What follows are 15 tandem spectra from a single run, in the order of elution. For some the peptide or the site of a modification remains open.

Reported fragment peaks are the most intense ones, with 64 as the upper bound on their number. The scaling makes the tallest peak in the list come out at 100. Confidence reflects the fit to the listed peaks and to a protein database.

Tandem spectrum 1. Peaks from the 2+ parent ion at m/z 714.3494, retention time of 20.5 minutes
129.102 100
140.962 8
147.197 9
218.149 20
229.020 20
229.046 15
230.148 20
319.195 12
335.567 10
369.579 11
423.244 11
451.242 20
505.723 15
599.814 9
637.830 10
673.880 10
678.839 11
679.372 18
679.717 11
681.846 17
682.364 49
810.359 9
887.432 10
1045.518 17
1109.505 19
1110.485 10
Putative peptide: KANHPM[Oxidation]DAEVTKA, 90%
Modifications: oxidation on M6; Elemental formula: C59H98N18O21S; Calculated monoisotopic mass: 1426.6875 Da; Precursor mass error: -2.3 ppm; Matched intensity: 23%; Cleavages seen: 5 of 12; From protein: AP-2 complex subunit alpha-1 (AP2A1, O95782); Neutral mass: 1426.684 Da
Assigned peaks: 218.149 y2; 451.242 b4; 1109.505 b10; 505.723 b9(2+); 319.195 y3; 423.244 a4; 810.359 b7

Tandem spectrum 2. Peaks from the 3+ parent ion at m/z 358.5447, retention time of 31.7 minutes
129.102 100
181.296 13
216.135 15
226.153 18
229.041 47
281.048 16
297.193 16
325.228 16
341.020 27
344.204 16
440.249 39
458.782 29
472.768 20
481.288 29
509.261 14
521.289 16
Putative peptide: KPVDLSKVTS, 90%
Modifications: none; Elemental formula: C47H84N12O16; Calculated monoisotopic mass: 1072.6128 Da; Precursor mass error: -0.5 ppm; Matched intensity: 21%; Cleavages seen: 4 of 9; From protein: Microtubule-associated protein tau (MAPT, P10636); Neutral mass: 1072.612 Da
Assigned peaks: 440.249 b4; 226.153 b2; 521.289 y5; 325.228 b3

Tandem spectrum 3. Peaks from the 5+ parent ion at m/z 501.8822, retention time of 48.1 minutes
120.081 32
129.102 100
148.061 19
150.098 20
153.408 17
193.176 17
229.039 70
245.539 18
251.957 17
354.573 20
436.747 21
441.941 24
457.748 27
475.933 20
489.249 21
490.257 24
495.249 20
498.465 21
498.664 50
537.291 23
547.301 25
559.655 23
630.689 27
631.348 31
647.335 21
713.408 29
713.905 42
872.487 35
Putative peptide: KQM[Oxidation]VIDVLHPGKATVPKTEIRE, 60%
Neutral mass: 2504.375 Da
Assigned peaks: 713.905 y13(2+) iso1; 872.487 y7; 120.081 b2-18(2+); 713.408 y13(2+); 630.689 y17(3+); 647.335 y5; 436.747 y7(2+); 148.061 y1

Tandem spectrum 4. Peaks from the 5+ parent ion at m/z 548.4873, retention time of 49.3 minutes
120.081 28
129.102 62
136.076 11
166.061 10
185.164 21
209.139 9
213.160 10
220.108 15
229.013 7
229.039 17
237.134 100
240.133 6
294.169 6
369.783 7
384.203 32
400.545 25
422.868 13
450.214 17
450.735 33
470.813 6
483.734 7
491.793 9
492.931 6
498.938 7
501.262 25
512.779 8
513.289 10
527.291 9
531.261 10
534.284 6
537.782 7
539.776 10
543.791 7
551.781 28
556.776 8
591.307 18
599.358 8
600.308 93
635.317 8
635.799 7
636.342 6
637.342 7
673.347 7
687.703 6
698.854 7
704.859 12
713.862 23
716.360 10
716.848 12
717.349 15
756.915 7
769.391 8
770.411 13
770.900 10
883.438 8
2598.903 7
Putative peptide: KETDKYIKEFGSLPTTPSEQRQR, 90%
Modifications: none; Elemental formula: C119H192N34O40; Calculated monoisotopic mass: 2737.4035 Da; Precursor mass error: -1.2 ppm; Matched intensity: 37%; Cleavages seen: 6 of 22; From protein: Syntaxin-7 (STX7, O15400); Neutral mass: 2737.400 Da
Assigned peaks: 600.308 y10(2+); 450.735 y7(2+); 120.081 Imm-F; 551.781 y9(2+); 400.545 y10(3+); 501.262 y8(2+); 713.862 b12(2+); 591.307 y10-18(2+); 770.411 b13(2+); 704.859 b12-18(2+); 136.076 Imm-Y; 883.438 y7-17; 294.169 y4(2+); 240.133 b2-18

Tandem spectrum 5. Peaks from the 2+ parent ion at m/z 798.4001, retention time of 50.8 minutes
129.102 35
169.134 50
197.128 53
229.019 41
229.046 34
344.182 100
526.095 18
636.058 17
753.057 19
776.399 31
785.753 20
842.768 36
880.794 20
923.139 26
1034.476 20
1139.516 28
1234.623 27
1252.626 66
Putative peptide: KGAPEPGTQDASIPVE, 60%
Neutral mass: 1594.786 Da
Assigned peaks: 344.182 y3; 1252.626 b13; 1139.516 b12; 1234.623 b13-18; 1034.476 b11-18

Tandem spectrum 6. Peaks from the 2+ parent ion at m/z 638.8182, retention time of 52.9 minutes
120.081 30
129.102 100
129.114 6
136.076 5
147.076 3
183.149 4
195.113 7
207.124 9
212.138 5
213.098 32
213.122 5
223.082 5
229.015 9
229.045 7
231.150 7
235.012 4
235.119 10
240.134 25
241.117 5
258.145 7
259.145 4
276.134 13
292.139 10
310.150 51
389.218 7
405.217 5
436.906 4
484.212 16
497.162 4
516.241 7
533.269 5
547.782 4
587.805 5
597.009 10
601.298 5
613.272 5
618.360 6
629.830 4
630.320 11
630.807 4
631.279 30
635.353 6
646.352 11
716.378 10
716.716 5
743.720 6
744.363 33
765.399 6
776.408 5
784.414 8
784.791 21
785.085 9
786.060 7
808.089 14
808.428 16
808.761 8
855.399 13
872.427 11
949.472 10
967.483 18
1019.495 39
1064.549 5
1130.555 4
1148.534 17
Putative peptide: KEFQLFSSPHG, 99%
Modifications: none; Elemental formula: C59H85N15O17; Calculated monoisotopic mass: 1275.6248 Da; Precursor mass error: -2.3 ppm; Matched intensity: 57%; Cleavages seen: 9 of 10; From protein: Serotransferrin (TF, P02787); Neutral mass: 1275.622 Da
Assigned peaks: 310.150 y3; 1019.495 y9; 744.363 y7; 213.098 y2; 631.279 y6; 120.081 Imm-F; 240.134 b2-18; 967.483 b8; 1148.534 y10; 484.212 y5; 855.399 y8-17; 276.134 FQ internal; 872.427 y8; 646.352 b5; 949.472 b8-18; 235.119 PH internal; 292.139 y3-18; 207.124 PH-28 internal; 258.145 b2; 389.218 FQL internal; 516.241 b4-17; 618.360 a5; 1064.549 b9; 776.408 b6-17; 533.269 b4; 613.272 y6-18; 601.298 b10(2+); 405.217 b3; 241.117 b2-17

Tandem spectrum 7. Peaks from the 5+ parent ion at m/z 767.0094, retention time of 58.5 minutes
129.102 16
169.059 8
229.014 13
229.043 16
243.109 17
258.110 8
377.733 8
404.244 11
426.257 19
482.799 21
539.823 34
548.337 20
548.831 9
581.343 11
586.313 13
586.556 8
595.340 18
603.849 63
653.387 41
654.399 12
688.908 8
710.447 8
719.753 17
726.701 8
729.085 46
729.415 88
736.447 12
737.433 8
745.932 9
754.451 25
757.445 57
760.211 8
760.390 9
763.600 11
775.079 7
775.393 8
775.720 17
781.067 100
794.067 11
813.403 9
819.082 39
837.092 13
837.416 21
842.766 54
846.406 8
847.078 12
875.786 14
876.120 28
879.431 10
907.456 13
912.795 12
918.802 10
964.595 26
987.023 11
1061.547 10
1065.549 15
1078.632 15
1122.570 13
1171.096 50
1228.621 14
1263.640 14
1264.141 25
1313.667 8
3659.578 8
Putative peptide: KPRTVATPLNQVANPNSAIFGGARPREEVVQKEQE, 90%
Modifications: none; Elemental formula: C165H272N52O53; Calculated monoisotopic mass: 3830.0187 Da; Precursor mass error: -2.1 ppm; Matched intensity: 55%; Cleavages seen: 11 of 34; From protein: Eukaryotic translation initiation factor 4H (EIF4H, Q15056); Neutral mass: 3830.011 Da
Assigned peaks: 781.067 y21(3+); 603.849 b11(2+); 842.766 y23(3+); 1171.096 y21(2+); 653.387 b12(2+); 819.082 y22(3+); 539.823 b10(2+); 876.120 y24(3+) iso1; 964.595 b9; 1264.141 y23(2+) iso1; 754.451 b7; 482.799 b9(2+); 426.257 b8(2+); 595.340 b11-17(2+); 243.109 NQ internal; 1078.632 b10; 1065.549 y19(2+); 875.786 y24(3+); 1263.640 y23(2+); 1122.570 y20(2+); 736.447 b7-18; 763.600 parent-17(5+); 745.932 b14(2+); 760.390 y6; 688.908 b13(2+); 737.433 b7-17; 258.110 y2-18; 377.733 b7(2+)

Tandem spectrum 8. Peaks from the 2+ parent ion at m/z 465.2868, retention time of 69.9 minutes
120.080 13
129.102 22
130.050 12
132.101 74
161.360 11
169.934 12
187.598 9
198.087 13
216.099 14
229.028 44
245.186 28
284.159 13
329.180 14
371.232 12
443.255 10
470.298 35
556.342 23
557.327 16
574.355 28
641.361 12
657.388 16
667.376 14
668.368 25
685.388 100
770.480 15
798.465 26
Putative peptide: KIEVSQLL, 99%
Modifications: none; Elemental formula: C42H76N10O13; Calculated monoisotopic mass: 928.5593 Da; Precursor mass error: -0.3 ppm; Matched intensity: 67%; Cleavages seen: 5 of 7; From protein: Leukocyte surface antigen CD47 (CD47, Q08722); Neutral mass: 928.559 Da
Assigned peaks: 685.388 b6; 132.101 y1; 470.298 b4; 245.186 y2; 798.465 b7; 668.368 b6-17; 557.327 b5; 657.388 a6; 770.480 a7; 216.099 SQ internal; 329.180 SQL internal; 667.376 b6-18; 198.087 SQ-18 internal; 371.232 b3; 443.255 y4-17

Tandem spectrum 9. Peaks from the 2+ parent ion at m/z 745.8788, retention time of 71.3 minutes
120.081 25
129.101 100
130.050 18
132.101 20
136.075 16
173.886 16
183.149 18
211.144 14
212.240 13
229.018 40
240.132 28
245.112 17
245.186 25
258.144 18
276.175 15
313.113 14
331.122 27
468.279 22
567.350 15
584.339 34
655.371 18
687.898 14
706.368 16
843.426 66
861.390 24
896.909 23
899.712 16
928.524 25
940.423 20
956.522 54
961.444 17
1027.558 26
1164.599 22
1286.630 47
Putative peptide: KADIGVAMGIAGSDVS, 90%
Modifications: none; Elemental formula: C62H107N17O23S; Calculated monoisotopic mass: 1489.7446 Da; Precursor mass error: -1.1 ppm; Matched intensity: 34%; Cleavages seen: 6 of 15; Neutral mass: 1489.743 Da
Assigned peaks: 843.426 b9; 956.522 b10; 1286.630 b14; 584.339 b6; 331.122 AGSD internal; 1027.558 b11; 928.524 a10; 655.371 b7

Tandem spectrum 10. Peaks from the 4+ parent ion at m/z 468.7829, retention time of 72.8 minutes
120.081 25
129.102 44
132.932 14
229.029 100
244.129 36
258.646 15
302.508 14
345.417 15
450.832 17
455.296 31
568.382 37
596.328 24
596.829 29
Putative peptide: KLAAAILGGVDQIHIKPGA, 60%
Neutral mass: 1871.102 Da
Assigned peaks: 568.382 b6; 244.129 y3; 455.296 b5; 596.829 y12(2+) iso1; 596.328 y12(2+)

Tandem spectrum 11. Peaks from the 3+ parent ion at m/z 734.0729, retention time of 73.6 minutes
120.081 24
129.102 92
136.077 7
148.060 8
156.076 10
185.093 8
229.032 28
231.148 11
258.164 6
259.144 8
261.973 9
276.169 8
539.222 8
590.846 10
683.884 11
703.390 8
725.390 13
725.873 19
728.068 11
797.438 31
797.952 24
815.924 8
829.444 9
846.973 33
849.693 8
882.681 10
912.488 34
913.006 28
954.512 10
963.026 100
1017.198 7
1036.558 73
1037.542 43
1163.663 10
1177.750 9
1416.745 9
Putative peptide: KFTMVQVWPVRQVRPVTE, 90%
Modifications: none; Elemental formula: C101H162N28O25S; Calculated monoisotopic mass: 2199.1987 Da; Precursor mass error: -0.8 ppm; Matched intensity: 51%; Cleavages seen: 8 of 17; From protein: V-type proton ATPase catalytic subunit A (ATP6V1A, P38606); Neutral mass: 2199.197 Da
Assigned peaks: 963.026 y16(2+); 1036.558 y17(2+); 912.488 y15(2+); 846.973 y14(2+); 797.438 y13(2+); 120.081 Imm-F; 683.884 y11(2+); 728.068 parent-18(3+); 590.846 y10(2+); 1163.663 y10-17; 954.512 y16-17(2+); 276.169 b2; 259.144 b2-17; 148.060 y1; 258.164 b2-18

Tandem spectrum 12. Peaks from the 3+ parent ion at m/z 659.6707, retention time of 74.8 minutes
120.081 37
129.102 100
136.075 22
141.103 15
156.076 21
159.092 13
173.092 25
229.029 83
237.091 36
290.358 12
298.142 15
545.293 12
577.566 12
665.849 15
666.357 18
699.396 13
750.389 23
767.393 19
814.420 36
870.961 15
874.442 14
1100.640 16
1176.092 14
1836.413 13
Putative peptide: KTAWDGSKLITEPAEIM[Oxidation]A, 60%
Neutral mass: 1975.990 Da
Assigned peaks: 814.420 b15(2+); 237.091 y2; 173.092 y2-64; 666.357 b12(2+) iso1; 665.849 b12(2+); 298.142 EPA internal; 870.961 b16(2+); 874.442 b8; 159.092 Imm-W

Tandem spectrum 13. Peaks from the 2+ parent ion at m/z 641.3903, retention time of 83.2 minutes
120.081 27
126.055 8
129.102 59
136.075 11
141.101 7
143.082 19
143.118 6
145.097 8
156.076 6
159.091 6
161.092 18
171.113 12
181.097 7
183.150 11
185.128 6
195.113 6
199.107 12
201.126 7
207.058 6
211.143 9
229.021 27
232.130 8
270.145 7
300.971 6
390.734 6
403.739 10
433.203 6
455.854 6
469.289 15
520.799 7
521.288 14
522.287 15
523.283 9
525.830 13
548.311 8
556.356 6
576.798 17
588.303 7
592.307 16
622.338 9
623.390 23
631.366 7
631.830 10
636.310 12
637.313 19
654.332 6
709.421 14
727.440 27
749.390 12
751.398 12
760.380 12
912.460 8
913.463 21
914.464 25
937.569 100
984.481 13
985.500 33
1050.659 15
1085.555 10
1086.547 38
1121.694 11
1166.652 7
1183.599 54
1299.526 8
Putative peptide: KPLSSLTPLIAAA, 90%
Modifications: none; Elemental formula: C59H104N14O17; Calculated monoisotopic mass: 1280.7704 Da; Precursor mass error: -3.4 ppm; Matched intensity: 26%; Cleavages seen: 4 of 12; From protein: Serine/threonine-protein kinase PAK 1 (PAK1, Q13153); Neutral mass: 1280.766 Da
Assigned peaks: 937.569 b9; 727.440 b7; 143.082 y2-18; 161.092 y2; 1050.659 b10; 469.289 b9(2+); 709.421 b7-18; 525.830 b10(2+); 1121.694 b11; 403.739 b8-18(2+); 232.130 y3

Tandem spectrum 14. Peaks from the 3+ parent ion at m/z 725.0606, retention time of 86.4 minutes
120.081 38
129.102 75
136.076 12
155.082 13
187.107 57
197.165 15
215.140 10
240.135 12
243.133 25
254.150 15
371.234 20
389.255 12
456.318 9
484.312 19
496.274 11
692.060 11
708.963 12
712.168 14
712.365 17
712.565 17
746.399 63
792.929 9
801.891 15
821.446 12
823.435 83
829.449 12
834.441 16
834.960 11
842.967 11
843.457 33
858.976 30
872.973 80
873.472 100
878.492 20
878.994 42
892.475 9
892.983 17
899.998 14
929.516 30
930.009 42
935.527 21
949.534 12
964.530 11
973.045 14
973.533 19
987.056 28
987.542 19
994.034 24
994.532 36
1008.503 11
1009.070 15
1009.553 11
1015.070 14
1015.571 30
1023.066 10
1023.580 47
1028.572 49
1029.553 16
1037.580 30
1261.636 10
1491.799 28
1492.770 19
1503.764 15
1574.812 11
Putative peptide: KELIFQETARFQPGVLEAP, 90%
Modifications: none; Elemental formula: C100H157N25O29; Calculated monoisotopic mass: 2172.1579 Da; Precursor mass error: +1.0 ppm; Matched intensity: 41%; Cleavages seen: 8 of 18; From protein: Mitogen-activated protein kinase 3 (MAPK3, P27361); Neutral mass: 2172.160 Da
Assigned peaks: 873.472 b15(2+) iso1; 823.435 b14(2+); 872.973 b15(2+); 746.399 b12(2+); 187.107 y2; 120.081 Imm-F; 994.532 b17(2+) iso1; 929.516 b16(2+); 1491.799 b12; 994.034 b17(2+); 371.234 b3; 484.312 b4; 1029.553 b18(2+); 254.150 PGV internal; 240.135 b2-18; 496.274 PGVLE internal; 456.318 a4

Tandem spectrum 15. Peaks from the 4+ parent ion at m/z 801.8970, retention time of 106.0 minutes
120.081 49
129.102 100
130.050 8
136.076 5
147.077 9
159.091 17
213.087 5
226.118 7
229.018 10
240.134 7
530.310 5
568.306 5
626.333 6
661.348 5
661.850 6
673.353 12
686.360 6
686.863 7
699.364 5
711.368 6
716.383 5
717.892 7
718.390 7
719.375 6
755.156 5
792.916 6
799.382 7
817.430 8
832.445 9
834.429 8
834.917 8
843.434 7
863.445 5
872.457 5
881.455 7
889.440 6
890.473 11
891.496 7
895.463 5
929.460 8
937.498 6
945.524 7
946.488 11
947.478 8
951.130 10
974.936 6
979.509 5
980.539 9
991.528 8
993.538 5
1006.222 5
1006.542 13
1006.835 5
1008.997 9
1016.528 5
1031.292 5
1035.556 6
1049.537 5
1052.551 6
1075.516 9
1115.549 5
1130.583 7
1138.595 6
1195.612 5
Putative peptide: KSFRVASNPYTWFTMEALEETWRNLQ, 90%
Modifications: none; Elemental formula: C146H214N38O42S; Calculated monoisotopic mass: 3203.5499 Da; Precursor mass error: +2.8 ppm; Matched intensity: 35%; Cleavages seen: 12 of 25; From protein: Spectrin alpha chain, non-erythrocytic 1 (SPTAN1, Q13813); Neutral mass: 3203.559 Da
Assigned peaks: 120.081 Imm-F; 159.091 Imm-W; 946.488 y7; 890.473 b8; 147.077 y1; 1008.997 b17(2+); 1075.516 y8; 834.429 b14-18(2+); 817.430 y6; 834.917 b14-17(2+); 929.460 y7-17; 130.050 y1-17; 843.434 b14(2+); 626.333 b11(2+); 792.916 b13(2+); 719.375 b12(2+); 699.364 y5-17; 136.076 Imm-Y; 716.383 y5; 872.457 b8-18; 530.310 y4

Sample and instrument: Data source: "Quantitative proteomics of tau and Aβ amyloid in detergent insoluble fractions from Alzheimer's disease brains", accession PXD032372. The sample originates from Homo sapiens. The sample: material: frontal cortex; clinical group: Alzheimer's disease. Digestion protease: Lys-N. These are HCD spectra acquired on Orbitrap Eclipse.